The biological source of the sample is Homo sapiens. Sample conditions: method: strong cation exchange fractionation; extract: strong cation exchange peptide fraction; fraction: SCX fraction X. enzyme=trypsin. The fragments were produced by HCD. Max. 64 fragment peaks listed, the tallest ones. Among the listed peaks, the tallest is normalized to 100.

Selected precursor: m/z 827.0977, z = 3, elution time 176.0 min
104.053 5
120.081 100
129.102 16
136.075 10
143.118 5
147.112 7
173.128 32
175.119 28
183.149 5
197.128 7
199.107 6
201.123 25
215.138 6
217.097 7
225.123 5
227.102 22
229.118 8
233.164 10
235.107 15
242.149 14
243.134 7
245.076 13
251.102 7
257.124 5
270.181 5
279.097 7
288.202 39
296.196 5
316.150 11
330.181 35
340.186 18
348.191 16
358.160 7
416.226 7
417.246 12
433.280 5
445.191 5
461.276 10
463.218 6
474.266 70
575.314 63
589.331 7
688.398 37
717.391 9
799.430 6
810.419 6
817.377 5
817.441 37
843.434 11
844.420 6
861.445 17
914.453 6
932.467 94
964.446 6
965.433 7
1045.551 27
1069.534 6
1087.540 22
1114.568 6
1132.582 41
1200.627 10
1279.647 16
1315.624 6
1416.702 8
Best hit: FSILQQGSPELFSIDELTGEIR
Certainty: confident, 99%
PTMs: none | Chemical formula: C111H175N27O37 | Theoretical neutral mass: 2478.2642 Da | Source protein: Cadherin-15 (CDH15, P55291) | Neutral mass: 2478.271 Da | Order not fixed by the main ion series: F1-S2, G7-S8, P9-E10
Interpreted peaks: 175.119 [y1+] | 288.202 [y2+] | 417.246 [y3+] | 474.266 [y4+] | 575.314 [y5+] | 688.398 [y6+] | 817.441 [y7+] | 932.467 [y8+] | 1045.551 [y9+] | 1132.582 [y10+] | 1279.647 [y11+] | 235.107 [b2+] | 348.191 [b3+] | 461.276 [b4+] | 589.331 [b5+] | 717.391 [b6+] | 861.445 [b8+] | 1087.540 [b10+] | 1200.627 [b11+] | 799.430 [y7-H2O+] | 914.453 [y8-H2O+] | 1114.568 [y10-H2O+] | 217.097 [b2-H2O+] | 330.181 [b3-H2O+] | 843.434 [b8-H2O+] | 844.420 [b8-NH3+] | 1069.534 [b10-H2O+] | 1416.702 [b13-H2O+] | 433.280 [a4+] | 173.128 [internal SI-CO] | 197.128 [internal LT-H2O] | 199.107 [internal PE-CO] | 201.123 [internal SI] | 215.138 [internal LT] | 225.123 [internal EL-H2O] | 227.102 [internal PE] | 229.118 [internal ID] | 242.149 [internal LQ] | 243.134 [internal EL] | 245.076 [internal DE] | 257.124 [internal QQ] | 316.150 [internal SID] | 340.186 [internal PEL] | 358.160 [internal IDE] | 445.191 [internal SIDE] | 463.218 [internal FSID] | 120.081 [imm(F)]